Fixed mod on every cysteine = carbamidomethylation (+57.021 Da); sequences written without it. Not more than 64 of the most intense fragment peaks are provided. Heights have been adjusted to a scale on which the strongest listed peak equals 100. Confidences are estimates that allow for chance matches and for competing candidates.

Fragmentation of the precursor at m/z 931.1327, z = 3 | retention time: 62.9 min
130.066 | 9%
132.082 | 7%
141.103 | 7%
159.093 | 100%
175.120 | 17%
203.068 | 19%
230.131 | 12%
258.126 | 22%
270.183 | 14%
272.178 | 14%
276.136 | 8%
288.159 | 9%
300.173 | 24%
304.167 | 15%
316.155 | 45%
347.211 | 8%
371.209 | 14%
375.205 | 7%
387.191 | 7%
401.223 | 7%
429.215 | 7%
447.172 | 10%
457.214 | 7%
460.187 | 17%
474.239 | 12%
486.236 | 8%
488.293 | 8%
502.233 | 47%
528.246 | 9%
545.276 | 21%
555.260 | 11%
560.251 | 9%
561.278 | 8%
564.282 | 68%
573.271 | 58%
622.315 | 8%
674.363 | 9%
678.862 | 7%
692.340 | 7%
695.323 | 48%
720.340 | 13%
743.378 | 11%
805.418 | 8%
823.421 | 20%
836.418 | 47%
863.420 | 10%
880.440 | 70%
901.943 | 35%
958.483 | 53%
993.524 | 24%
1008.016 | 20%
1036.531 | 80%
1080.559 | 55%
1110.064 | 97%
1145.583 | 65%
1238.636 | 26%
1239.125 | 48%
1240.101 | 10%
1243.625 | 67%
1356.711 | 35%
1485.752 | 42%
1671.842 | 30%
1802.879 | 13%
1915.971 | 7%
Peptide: SDIWAFGVLMWEIYSLGKMPYER, confident, 99%
Error: +7.6 ppm; Share of listed intensity explained: 90%; Cleavages seen: 20 of 22; Protein match: Tyrosine-protein kinase BTK (BTK, Q06187); Location: 578-600; Species: Homo sapiens; Measured neutral mass: 2790.376 Da; Order not fixed by the main ion series: S1-D2, P20-Y21
What each peak is:
- Imm-W, 159.09
- y1+, 175.12
- b2+, 203.07
- internal WA-CO, 230.13
- internal WA, 258.13
- internal GVL, 270.18
- internal IW-CO, 272.18
- internal AFG, 276.14
- a3+, 288.16
- internal IW, 300.17
- y2+, 304.17
- b3+, 316.16
- internal IWA, 371.21
- internal AFGV, 375.21
- internal GVLM, 401.22
- internal WEI, 429.22
- internal MWE, 447.17
- a4+, 474.24
- internal DIWA, 486.24
- b4+, 502.23
- a5+, 545.28
- b5-H2O+, 555.26
- y4+, 564.28
- b5+, 573.27
- y10++, 622.32
- y11++, 678.86
- y5+, 695.32
- b6+, 720.34
- y12++, 743.38
- y6-H2O+, 805.42
- y6+, 823.42
- y13++, 836.42
- y7-NH3+, 863.42
- y7+, 880.44
- y14++, 901.94
- y15++, 958.48
- y8+, 993.52
- y16++, 1008.02
- y17++, 1036.53
- y9+, 1080.56
- y18++, 1110.06
- y19++, 1145.58
- y20++, 1238.64
- y10+, 1243.63
- y11+, 1356.71
- y12+, 1485.75
- y13+, 1671.84
- y14+, 1802.88
- y15+, 1915.97

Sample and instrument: The sample under study is from Homo sapiens. Protease: trypsin. Peptide fragmentation: HCD.